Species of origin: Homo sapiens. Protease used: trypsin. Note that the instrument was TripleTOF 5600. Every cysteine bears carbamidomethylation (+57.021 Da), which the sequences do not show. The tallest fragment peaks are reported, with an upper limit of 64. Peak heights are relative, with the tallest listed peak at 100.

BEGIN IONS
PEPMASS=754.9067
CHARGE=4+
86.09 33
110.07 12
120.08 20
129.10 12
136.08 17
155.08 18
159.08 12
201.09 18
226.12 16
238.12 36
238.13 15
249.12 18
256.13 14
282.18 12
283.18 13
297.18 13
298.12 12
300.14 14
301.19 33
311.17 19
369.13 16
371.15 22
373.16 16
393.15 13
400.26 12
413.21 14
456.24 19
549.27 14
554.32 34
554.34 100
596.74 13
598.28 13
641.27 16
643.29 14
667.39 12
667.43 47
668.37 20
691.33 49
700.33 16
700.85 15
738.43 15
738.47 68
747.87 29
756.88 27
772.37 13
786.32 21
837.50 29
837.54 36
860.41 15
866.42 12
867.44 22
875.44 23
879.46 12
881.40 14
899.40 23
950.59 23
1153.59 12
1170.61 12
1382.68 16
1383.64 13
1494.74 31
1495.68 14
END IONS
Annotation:
y3 +GPK 301.19
y4 +V 400.26
y6 +PG 554.34
y8 +AL 738.47
y10 +LV 950.59
b10 1170.61
b13 2+ +GGD 700.33
b14 2+ +I 756.88
b4-NH3 371.15
b10-NH3 1153.59
b13-H2O 2+ 691.33
b14-H2O 1494.74
b14-H2O 2+ 747.87
b17-H2O 2+ 875.44
internal IPA 282.18
immonium H 110.07
immonium Y 136.08
Sequence: QTSAILQQHYGGDIPASVAELVALPGVGPK
P(correct): 60%
Observed mass: 3015.598 Da